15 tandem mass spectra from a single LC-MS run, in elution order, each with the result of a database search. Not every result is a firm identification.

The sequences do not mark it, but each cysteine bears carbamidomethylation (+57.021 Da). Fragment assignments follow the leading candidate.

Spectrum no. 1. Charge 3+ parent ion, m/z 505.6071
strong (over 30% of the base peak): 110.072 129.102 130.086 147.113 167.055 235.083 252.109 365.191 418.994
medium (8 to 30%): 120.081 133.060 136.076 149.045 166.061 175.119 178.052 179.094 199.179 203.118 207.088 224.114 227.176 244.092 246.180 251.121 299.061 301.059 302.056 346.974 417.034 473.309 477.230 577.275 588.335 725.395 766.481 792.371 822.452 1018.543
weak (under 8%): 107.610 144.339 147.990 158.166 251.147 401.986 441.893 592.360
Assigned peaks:
147.113  y_1
246.180  y_2
473.309  y_4
588.335  y_5
725.395  y_6
822.452  y_7
252.109  b_2
365.191  b_3
129.102  y_1-H2O
130.086  y_1-NH3
235.083  b_2-NH3
224.114  a_2
199.179  int. LL-CO
227.176  int. LL
577.275  int. PHN[Deamidated]NI
110.072  H immonium
Peptide call: NHLLTNPHN[Deamidated]NIVK
Confidence: high
Other contenders: nothing close
Chemical formula: C66H107N21O20
Calculated mass: 1513.8001 Da
Precursor mass error: -0.4 ppm

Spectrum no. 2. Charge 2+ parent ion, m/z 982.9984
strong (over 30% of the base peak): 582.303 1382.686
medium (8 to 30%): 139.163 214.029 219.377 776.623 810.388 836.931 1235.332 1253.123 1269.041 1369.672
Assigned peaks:
582.303  y_4
1369.672  y_12
1382.686  b_13
Peptide call: TKVHEGLGTSEKDPYFR as its M+1 isotope
Confidence: low
Other contenders: nothing close

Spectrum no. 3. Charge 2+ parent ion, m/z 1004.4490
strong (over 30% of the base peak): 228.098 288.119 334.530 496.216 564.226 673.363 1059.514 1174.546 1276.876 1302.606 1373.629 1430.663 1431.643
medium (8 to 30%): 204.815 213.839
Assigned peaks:
673.363  y_5
1059.514  y_9
1174.546  y_10
1302.606  y_12
1373.629  y_13
1430.663  y_14
228.098  b_3-H2O
Peptide call: ASSSSSAGAGAN[Deamidated]GVDDHFLEK
Confidence: high
Other contenders: nothing close
Chemical formula: C82H126N24O35
Calculated mass: 2006.8817 Da
Precursor mass error: +0.8 ppm

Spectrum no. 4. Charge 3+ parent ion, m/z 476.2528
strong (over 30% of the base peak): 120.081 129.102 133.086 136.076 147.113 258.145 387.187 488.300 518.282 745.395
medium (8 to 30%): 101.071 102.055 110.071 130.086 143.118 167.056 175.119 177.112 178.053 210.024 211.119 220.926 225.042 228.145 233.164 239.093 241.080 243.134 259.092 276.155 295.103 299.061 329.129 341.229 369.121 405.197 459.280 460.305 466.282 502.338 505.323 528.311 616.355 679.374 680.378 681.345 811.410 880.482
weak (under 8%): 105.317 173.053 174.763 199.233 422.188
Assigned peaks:
147.113  y_1
276.155  y_2
405.197  y_3
518.282  y_4
681.345  y_5
228.145  b_2
341.229  b_3
488.300  b_4
616.355  b_5
745.395  b_6
129.102  y_1-H2O
130.086  y_1-NH3
258.145  y_2-H2O
387.187  y_3-H2O
211.119  b_2-NH3
460.305  a_4
241.080  int. EE-H2O
243.134  int. IE
259.092  int. EE
101.071  Q immonium
102.055  E immonium
120.081  F immonium
136.076  Y immonium
Peptide call: ARIFQEYIEEK as its M+1 isotope
Confidence: very high
Other contenders: nothing close
Chemical formula: C65H100N16O20
Calculated mass: 1424.7300 Da

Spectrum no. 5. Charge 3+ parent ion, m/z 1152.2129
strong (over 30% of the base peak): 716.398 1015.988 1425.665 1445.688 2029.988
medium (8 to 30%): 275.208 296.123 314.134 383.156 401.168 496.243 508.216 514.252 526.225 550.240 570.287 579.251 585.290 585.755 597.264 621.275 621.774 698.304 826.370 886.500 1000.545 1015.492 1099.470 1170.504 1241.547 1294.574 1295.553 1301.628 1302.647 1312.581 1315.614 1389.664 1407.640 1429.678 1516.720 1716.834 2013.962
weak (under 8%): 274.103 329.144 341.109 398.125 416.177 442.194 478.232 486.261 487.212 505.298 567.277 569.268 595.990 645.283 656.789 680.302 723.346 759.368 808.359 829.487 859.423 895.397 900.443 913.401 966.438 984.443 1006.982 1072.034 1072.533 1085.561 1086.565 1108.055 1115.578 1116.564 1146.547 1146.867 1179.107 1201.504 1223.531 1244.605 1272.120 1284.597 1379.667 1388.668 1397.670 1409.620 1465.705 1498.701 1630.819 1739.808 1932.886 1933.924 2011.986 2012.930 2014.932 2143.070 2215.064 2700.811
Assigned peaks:
275.208  y_2
505.298  y_4
716.398  y_6
829.487  y_7
886.500  y_8
1000.545  y_9
1115.578  y_10
1244.605  y_11
1301.628  y_12
1388.668  y_13
1445.688  y_14
723.346  y_14(2+)
1516.720  y_15
1716.834  y_17
1932.886  y_19
2029.988  y_20
1015.492  y_20(2+)
2143.070  y_21
1072.034  y_21(2+)
1429.678  y_30(2+)
341.109  b_4
398.125  b_5
526.225  b_6
597.264  b_7
698.304  b_8
826.370  b_10
913.401  b_11
984.443  b_12
1099.470  b_13
550.240  b_13(2+)
1170.504  b_14
585.755  b_14(2+)
1241.547  b_15
621.275  b_15(2+)
1312.581  b_16
656.789  b_16(2+)
1425.665  b_17
1284.597  y_12-NH3
1498.701  y_15-H2O
2011.986  y_20-H2O
2012.930  y_20-NH3
1006.982  y_20-NH3(2+)
508.216  b_6-H2O
579.251  b_7-H2O
680.302  b_8-H2O
808.359  b_10-H2O
895.397  b_11-H2O
966.438  b_12-H2O
1223.531  b_15-H2O
1294.574  b_16-H2O
1295.553  b_16-NH3
1407.640  b_17-H2O
1409.620  b_32-H2O(2+)
569.268  a_7
1397.670  a_17
1146.547  precursor-NH3(3+)
274.103  int. SAD
296.123  int. PSE-H2O
314.134  int. PSE
329.144  int. ADAA
401.168  int. PSES
442.194  int. PNTE
514.252  int. PSESL
570.287  int. PNTEK
585.290  int. PSESLA
621.774  b_15(2+) isotope
1015.988  y_20(2+) isotope
1072.533  y_21(2+) isotope
Peptide call: AN[Ammonia-loss]GDGKATGASADAAALPSESLAGSGEDNGLPNTEKK
Confidence: moderate
Other contenders: nothing close

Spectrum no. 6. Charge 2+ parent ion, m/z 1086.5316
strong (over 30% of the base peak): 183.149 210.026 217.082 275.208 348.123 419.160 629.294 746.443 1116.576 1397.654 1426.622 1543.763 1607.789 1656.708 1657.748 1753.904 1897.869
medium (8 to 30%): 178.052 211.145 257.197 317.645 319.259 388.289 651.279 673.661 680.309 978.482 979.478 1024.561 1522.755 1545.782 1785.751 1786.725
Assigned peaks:
275.208  y_2
388.289  y_3
746.443  y_6
1543.763  y_13
1753.904  y_15
978.482  y_17(2+)
217.082  b_2
348.123  b_3
419.160  b_4
629.294  b_6
1426.622  b_13
1656.708  b_15
1897.869  b_17
257.197  y_2-H2O
183.149  int. PL-CO
211.145  int. PL
Peptide call: TDMAPLPTEAVYDTEQLKK, carrying a sodium ion in place of a proton (+21.982 Da) at an undetermined site
Confidence: low
Other contenders: nothing close

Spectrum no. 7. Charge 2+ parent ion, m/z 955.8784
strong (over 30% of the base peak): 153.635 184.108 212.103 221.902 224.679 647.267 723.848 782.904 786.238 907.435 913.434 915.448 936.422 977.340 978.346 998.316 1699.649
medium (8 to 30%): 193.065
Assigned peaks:
786.238  y_7
998.316  y_9
1699.649  y_16
212.103  b_2
913.434  b_9
184.108  a_2
Peptide call: NPPSGFEAIPDAGEEEDD plus a sodium ion in place of a proton (+21.982 Da), site not determined
Confidence: low
Other contenders: nothing close

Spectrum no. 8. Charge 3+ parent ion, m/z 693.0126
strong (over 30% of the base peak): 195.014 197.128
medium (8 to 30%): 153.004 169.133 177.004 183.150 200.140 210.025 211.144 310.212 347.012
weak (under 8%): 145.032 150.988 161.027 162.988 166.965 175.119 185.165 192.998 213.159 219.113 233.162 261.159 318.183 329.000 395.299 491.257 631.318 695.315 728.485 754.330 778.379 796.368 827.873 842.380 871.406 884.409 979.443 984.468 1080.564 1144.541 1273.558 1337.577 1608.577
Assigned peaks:
175.119  y_1
491.257  y_5
695.315  y_7
842.380  y_8
979.443  y_9
754.330  y_14(2+)
827.873  y_15(2+)
884.409  y_16(2+)
211.144  b_2
310.212  b_3
631.318  y_7-CH4SO
778.379  y_8-CH4SO
1273.558  y_12-CH4SO
1080.564  b_10-H2O
183.150  a_2
318.183  int. FAV
Peptide call: LPVIFAVEN[Deamidated]NHFGM[Oxidation]GTSAR
Confidence: low
Other contenders: LPVIFAVENN[Deamidated]HFGM[Oxidation]GTSAR (low)

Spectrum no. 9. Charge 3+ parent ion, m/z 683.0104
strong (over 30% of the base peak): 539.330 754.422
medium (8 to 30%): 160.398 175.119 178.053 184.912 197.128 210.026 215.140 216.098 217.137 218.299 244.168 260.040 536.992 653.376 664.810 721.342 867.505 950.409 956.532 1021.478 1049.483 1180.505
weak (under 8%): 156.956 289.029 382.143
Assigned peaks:
175.119  y_1
539.330  y_5
653.376  y_6
754.422  y_7
867.505  y_8
950.409  b_8
1049.483  b_9
1021.478  a_9
197.128  int. IT-H2O
215.140  int. IT
216.098  int. TN
Peptide call: ATN[Deamidated]EKEFEVMITNPGPLR
Confidence: moderate
Other contenders: nothing close

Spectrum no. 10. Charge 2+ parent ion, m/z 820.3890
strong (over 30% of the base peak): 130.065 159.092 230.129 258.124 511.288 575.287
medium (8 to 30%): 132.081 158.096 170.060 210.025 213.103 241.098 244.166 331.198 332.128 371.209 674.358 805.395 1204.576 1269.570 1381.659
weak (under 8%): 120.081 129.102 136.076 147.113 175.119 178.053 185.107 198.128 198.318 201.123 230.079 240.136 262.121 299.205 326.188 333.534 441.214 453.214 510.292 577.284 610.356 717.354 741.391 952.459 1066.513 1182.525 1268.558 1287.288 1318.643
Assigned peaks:
147.113  y_1
244.166  y_2
331.198  y_3
575.287  y_5
674.358  y_6
805.395  y_7
952.459  y_8
1066.513  y_9
1268.558  y_11
1381.659  y_12
258.124  b_2
371.209  b_3
129.102  y_1-H2O
511.288  y_5-CH4SO
610.356  y_6-CH4SO
1204.576  y_11-CH4SO
230.129  a_2
201.123  int. LS
230.079  int. DN
262.121  int. NF
332.128  int. PM[Oxidation]S
120.081  F immonium
159.092  W immonium
1269.570  y_11 isotope
Peptide call: WALSDNFMVPM[Oxidation]SPK as its M+1 isotope
Confidence: very high
Other contenders: nothing close
Chemical formula: C74H111N17O21S2
Calculated mass: 1637.7582 Da

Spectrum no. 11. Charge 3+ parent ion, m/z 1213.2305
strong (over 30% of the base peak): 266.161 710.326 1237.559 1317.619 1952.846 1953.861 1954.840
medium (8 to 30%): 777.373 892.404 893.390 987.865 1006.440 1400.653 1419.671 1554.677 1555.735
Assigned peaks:
710.326  y_5
1237.559  y_10
1554.677  y_13
1952.846  y_16
777.373  b_7
892.404  b_8
1006.440  b_9
1317.619  b_12
1555.735  b_14
1400.653  b_13-H2O
266.161  int. HK
1953.861  y_16 isotope
Peptide call: MRFAGVDDNPTITHKPWDTSEPLMADYGWER as its M+2 isotope
Confidence: high
Other contenders: nothing close
Chemical formula: C161H235N43O50S2
Calculated mass: 3634.6609 Da

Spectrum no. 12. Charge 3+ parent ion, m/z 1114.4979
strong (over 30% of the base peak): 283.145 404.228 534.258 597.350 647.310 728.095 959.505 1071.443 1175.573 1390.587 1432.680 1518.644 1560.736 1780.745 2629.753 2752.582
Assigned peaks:
404.228  y_3
647.310  y_5
959.505  y_8
1175.573  y_10
1432.680  y_12
1560.736  y_13
1390.587  b_11
1518.644  b_12
1780.745  b_14
283.145  a_2
Peptide call: YFDADERAMYQQYVQQESEAQLNEWAK as its M+1 isotope
Confidence: high
Other contenders: nothing close
Chemical formula: C147H210N38O50S
Calculated mass: 3339.4779 Da

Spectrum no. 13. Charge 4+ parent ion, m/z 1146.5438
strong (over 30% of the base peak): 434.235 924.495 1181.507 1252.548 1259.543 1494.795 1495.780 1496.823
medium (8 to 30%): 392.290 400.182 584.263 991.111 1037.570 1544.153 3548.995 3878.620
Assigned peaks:
434.235  y_4
1181.507  y_10
1252.548  y_11
400.182  b_4
924.495  b_8
1037.570  b_9
1494.795  b_13
Peptide call: VNDAKPLWLQTEVPPPYEGTFQEWCAASLAPSCCKDTASR as its M+3 isotope
Confidence: low
Other contenders: nothing close

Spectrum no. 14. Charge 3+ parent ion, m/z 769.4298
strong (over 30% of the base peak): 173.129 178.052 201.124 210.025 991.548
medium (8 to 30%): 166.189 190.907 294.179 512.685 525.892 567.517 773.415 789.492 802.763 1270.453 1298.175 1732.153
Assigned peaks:
294.179  y_2
789.492  y_7
991.548  y_9
201.124  b_2
173.129  a_2
Peptide call: SLPDYKVAVVELDSPVSIVFK as its M+1 isotope
Confidence: low
Other contenders: nothing close

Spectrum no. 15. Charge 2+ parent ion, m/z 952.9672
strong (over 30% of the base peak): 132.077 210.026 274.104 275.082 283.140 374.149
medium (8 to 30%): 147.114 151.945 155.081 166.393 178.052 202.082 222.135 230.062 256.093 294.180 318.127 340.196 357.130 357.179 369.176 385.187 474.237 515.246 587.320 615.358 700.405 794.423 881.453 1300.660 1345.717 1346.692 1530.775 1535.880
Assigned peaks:
147.114  y_1
294.180  y_2
794.423  y_6
881.453  y_7
1345.717  y_11
1530.775  y_13
275.082  b_2
374.149  b_3
Peptide call: NCVNAGFLFSQLMQFK as its M+1 isotope
Confidence: high
Other contenders: nothing close
Chemical formula: C86H130N22O23S2
Calculated mass: 1902.9121 Da

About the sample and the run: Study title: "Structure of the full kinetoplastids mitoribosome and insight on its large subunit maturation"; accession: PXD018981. The study's record names Leishmania tarentolae and Trypanosoma cruzi cruzi. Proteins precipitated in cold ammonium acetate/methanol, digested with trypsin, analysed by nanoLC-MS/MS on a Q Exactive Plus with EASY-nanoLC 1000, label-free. Proteins were subjected to digestion with trypsin.